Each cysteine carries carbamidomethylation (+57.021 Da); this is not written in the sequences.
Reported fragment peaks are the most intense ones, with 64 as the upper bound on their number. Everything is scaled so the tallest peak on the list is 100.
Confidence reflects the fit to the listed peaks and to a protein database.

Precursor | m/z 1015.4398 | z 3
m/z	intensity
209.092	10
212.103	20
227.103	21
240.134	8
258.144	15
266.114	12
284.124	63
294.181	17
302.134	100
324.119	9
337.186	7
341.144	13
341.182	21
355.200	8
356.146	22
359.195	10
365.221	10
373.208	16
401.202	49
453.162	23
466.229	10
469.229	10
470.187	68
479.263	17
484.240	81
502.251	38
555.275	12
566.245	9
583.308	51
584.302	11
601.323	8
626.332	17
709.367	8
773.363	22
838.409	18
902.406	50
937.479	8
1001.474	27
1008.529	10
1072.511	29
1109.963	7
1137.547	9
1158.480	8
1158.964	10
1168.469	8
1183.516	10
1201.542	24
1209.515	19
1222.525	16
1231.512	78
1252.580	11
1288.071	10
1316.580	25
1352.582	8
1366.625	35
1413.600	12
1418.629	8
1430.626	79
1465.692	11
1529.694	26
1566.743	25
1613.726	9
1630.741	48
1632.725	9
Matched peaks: y22²⁺ = 1231.512; y23²⁺ = 1288.071; y24²⁺ = 1352.582; b2 = 212.103; b3 = 341.144; b4 = 470.187; y2-H2O = 258.144; y5-H2O = 601.323; y22-H2O²⁺ = 1222.525; b3-NH3 = 324.119; b4-NH3 = 453.162; b5-NH3 = 566.245
Best candidate: NPEEIPFTSTGAEYVCESTGAFLTEEK and a calcium ion in place of two protons (+37.947 Da), position not fixed by the fragments
Est. probability: 0.40

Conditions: Sample: Ectocarpus siliculosus. Recorded for this sample: strain: Ec32; material: histones from isolated nuclei; extract: acid-extracted histones, SDS-PAGE gel band, protease digest. The protease used was trypsin. The measurements used Q Exactive HF-X as the mass spectrometer and HCD for fragmentation.